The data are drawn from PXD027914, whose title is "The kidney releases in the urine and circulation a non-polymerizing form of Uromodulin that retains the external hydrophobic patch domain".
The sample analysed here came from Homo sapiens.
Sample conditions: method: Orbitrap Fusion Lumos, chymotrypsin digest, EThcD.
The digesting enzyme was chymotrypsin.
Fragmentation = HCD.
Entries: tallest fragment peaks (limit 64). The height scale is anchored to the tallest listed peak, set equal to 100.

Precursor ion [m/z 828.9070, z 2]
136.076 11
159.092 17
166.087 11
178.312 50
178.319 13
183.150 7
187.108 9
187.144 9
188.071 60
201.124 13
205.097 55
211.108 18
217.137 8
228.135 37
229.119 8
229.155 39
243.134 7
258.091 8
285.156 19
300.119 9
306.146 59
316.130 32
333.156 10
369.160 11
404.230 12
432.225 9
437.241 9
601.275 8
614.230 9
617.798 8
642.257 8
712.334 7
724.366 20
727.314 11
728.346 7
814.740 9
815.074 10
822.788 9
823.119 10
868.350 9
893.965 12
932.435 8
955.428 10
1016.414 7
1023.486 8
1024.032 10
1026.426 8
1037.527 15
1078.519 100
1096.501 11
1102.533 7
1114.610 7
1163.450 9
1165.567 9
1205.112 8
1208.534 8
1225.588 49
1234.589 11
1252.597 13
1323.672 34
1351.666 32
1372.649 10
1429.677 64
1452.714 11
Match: VQGFFPQEPLSVTW with a sodium ion in place of a proton (+21.982 Da) (unlocalised)
Confidence in the match: 90%
Observed mass: 1655.799 Da
Explained peaks:
136.076 11 unknown
159.092 17 Imm-W
166.087 11 unknown
178.312 50 unknown
178.319 13 unknown
183.150 7 unknown
187.108 9 internal SV
187.144 9 unknown
188.071 60 unknown
201.124 13 internal LS
205.097 55 y1
211.108 18 b2-NH3
217.137 8 unknown
228.135 37 b2
229.119 8 unknown
229.155 39 unknown
243.134 7 unknown
258.091 8 unknown
285.156 19 b3
300.119 9 unknown
306.146 59 y2
316.130 32 unknown
333.156 10 internal QGF
369.160 11 unknown
404.230 12 a4
432.225 9 b4
437.241 9 unknown
601.275 8 unknown
614.230 9 unknown
617.798 8 unknown
642.257 8 unknown
712.334 7 unknown
724.366 20 unknown
727.314 11 unknown
728.346 7 unknown
814.740 9 unknown
815.074 10 unknown
822.788 9 unknown
823.119 10 unknown
868.350 9 unknown
893.965 12 unknown
932.435 8 unknown
955.428 10 b8
1016.414 7 unknown
1023.486 8 unknown
1024.032 10 unknown
1026.426 8 unknown
1037.527 15 unknown
1078.519 100 y9
1096.501 11 unknown
1102.533 7 unknown
1114.610 7 unknown
1163.450 9 unknown
1165.567 9 b10
1205.112 8 unknown
1208.534 8 unknown
1225.588 49 y10
1234.589 11 b11-H2O
1252.597 13 b11
1323.672 34 a12
1351.666 32 b12
1372.649 10 y11
1429.677 64 y12
1452.714 11 b13